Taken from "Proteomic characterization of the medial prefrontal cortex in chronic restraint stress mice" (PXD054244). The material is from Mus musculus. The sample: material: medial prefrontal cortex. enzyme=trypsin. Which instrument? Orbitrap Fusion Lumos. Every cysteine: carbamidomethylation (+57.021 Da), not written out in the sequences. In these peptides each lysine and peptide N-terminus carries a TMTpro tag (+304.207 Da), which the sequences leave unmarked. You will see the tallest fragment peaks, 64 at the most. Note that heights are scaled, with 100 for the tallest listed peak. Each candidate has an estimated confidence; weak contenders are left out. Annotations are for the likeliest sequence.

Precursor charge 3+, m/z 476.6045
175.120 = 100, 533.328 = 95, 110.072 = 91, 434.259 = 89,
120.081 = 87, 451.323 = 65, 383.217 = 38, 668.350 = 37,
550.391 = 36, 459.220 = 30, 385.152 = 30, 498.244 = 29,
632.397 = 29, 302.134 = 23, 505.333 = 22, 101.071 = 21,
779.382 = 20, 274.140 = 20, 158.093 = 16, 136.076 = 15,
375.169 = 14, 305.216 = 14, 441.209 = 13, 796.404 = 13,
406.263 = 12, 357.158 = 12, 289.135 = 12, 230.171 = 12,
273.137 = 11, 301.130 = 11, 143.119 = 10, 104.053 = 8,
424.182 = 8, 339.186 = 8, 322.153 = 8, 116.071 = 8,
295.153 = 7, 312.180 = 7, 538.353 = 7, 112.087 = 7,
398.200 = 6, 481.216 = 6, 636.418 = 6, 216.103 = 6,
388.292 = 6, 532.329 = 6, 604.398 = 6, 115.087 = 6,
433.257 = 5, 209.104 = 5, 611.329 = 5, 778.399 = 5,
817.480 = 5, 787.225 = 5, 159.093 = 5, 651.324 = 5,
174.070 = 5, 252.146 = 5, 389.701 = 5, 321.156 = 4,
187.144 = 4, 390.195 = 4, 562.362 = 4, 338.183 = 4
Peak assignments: y1 (175.120), b2 (533.328), H immonium (110.072), b1 (434.259), y3 (383.217), y6 (668.350), y4 (498.244), b3 (632.397), a2 (505.333), Q immonium (101.071), y7-NH3 (779.382), y1-NH3 (158.093), tag ion (305.216), y7 (796.404), a1 (406.263), y2-NH3 (295.153), y2 (312.180), R-NH3 immonium (112.087), y4-NH3 (481.216), a3 (604.398), int. AH (209.104), y5 (611.329), y7-H2O (778.399), b5 (817.480), y6-NH3 (651.324), y7-H2O++ (389.701), y7-NH3++ (390.195)
Matches: {"EVVQGIDAHR": "firm, 99%"}
Modified residues: only the fixed ones | Formula: C55[13C]7H103N17[15N]2O19 | Theoretical neutral mass: 1426.7853 Da | Backbone bonds with an ion: 9 of 9 | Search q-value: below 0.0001 | Protein: FGGY carbohydrate kinase domain-containing protein (Fggy, A2AJL3) | Location: 69-78 | Organism: Mus musculus | Stretches of unproven order: none